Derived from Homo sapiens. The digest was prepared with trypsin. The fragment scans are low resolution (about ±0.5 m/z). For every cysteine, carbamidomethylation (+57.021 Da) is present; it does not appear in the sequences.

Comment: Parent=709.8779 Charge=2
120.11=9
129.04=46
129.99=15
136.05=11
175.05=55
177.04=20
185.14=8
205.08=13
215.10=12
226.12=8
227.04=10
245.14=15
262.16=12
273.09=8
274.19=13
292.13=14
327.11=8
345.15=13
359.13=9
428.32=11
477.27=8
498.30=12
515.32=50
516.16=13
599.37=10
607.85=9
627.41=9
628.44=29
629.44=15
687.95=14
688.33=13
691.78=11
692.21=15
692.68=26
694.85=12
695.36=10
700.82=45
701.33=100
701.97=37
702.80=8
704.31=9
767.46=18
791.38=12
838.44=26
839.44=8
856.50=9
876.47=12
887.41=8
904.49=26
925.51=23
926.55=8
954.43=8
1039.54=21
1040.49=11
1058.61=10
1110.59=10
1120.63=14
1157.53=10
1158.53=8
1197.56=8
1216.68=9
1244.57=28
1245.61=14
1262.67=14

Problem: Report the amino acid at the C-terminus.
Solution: R (arginine).

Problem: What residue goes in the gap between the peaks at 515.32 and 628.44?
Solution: The difference is 113.12, which corresponds to leucine or isoleucine (L/I), residue mass 113.08.

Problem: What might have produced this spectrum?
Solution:
#1 GFSANSARLPGVSR 0.99

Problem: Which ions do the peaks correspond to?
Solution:
ion	m/z
y1	175.05
y2	262.16
y5	515.32
y6	628.44
y8 2+	428.32
y12 2+	607.85
b2	205.08
b3	292.13
b5	477.27
b8	791.38
b9	904.49
b11	1058.61
b12	1157.53
b13	1244.57
y2-NH3	245.14
y5-NH3	498.30
y7-NH3	767.46
y9-NH3	925.51
y10-NH3	1039.54
y11-NH3	1110.59
y12-NH3	1197.56
b3-H2O	274.19
b4-H2O	345.15
b9-NH3	887.41
a2	177.04
a9	876.47
a13	1216.68
prec-H2O 2+	700.82
imm. F	120.11
y5 iso1	516.16
y6 iso1	629.44
y9-NH3 iso1	926.55
b12 iso1	1158.53
b13 iso1	1245.61